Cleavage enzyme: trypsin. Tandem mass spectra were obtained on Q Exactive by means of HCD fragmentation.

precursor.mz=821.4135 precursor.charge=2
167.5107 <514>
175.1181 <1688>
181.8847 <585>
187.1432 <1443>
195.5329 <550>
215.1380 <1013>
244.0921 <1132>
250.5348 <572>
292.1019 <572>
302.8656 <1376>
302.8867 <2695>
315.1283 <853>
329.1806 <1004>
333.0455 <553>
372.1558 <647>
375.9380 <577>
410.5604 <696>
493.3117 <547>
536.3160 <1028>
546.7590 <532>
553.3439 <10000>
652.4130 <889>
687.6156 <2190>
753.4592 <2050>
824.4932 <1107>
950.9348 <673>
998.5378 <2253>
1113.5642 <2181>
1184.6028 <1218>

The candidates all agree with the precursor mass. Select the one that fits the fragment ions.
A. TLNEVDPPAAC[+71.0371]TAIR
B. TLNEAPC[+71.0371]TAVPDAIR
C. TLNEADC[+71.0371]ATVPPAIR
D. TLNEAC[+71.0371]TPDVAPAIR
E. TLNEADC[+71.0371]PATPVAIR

TLNEADC[+71.0371]ATVPPAIR (C). The matched b and y ions number 4 for A, 5 for B, 10 for C, 5 for D and 7 for E.

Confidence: 90%
Assigned peaks: 175.1181 y1, 553.3439 y5, 652.4130 y6, 753.4592 y7, 824.4932 y8, 998.5378 y9, 1113.5642 y10, 1184.6028 y11, 215.1380 b2, 329.1806 b3, 536.3160 y5-NH3, 187.1432 a2, 244.0921 int. NE, 315.1283 int. NEA